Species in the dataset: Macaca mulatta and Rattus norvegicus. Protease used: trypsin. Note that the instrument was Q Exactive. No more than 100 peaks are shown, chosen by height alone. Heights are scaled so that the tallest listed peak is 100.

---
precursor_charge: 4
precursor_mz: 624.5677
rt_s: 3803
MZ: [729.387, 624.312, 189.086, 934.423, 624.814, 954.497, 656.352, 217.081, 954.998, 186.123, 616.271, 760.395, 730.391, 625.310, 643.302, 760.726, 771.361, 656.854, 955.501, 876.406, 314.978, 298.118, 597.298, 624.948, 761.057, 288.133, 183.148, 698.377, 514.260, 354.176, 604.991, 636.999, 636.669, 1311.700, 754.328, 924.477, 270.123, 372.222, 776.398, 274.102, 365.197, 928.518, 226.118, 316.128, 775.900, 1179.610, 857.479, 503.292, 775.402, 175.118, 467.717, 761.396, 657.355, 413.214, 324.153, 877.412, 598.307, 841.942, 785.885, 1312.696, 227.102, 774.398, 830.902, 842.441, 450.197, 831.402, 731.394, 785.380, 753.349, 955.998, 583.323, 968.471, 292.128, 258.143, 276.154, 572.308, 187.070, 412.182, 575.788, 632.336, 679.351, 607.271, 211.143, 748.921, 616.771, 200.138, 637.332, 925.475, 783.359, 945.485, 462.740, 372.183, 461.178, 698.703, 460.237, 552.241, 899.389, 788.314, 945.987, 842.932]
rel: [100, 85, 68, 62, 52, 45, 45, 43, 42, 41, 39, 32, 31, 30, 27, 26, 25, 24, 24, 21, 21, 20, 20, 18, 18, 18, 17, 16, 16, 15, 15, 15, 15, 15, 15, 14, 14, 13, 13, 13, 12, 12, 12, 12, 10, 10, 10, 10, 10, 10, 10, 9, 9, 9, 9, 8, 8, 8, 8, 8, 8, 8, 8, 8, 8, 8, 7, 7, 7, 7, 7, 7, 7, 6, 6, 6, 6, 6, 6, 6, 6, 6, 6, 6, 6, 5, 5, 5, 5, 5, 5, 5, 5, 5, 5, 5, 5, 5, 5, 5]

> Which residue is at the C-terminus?
R (arginine).

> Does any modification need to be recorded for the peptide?
No reportable modification.

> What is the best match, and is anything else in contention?
SEGEGKPQGEGKPASQAKPESQLR [near certain, 99%]

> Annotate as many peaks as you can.
175.118 y1+, 503.292 y4+, 632.336 y5+, 729.387 y6+, 365.197 y6++, 857.479 y7+, 928.518 y8+, 572.308 y10++, 1311.700 y12+, 656.352 y12++, 841.942 y16++, 954.497 y18++, 636.669 y18+++, 698.377 y20+++, 760.395 y22+++, 217.081 b2+, 274.102 b3+, 945.485 y18-H2O++, 189.086 a2+, 412.182 int PQGE, 597.298 int PQGEGK, 598.307 int PQGEGK iso1, 636.999 y18+++ iso1, 637.332 y18+++ iso2, 656.854 y12++ iso1, 657.355 y12++ iso2, 730.391 y6+ iso1, 731.394 y6+ iso2, 760.726 y22+++ iso1, 761.057 y22+++ iso2, 761.396 y22+++ iso3, 842.441 y16++ iso1, 945.987 y18-H2O++ iso1, 954.998 y18++ iso1, 955.501 y18++ iso2, 955.998 y18++ iso3, 1312.696 y12+ iso1

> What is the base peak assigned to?
For m/z 729.387, the assignment is y6+: the last 6 residues (PESQLR), charge 1+.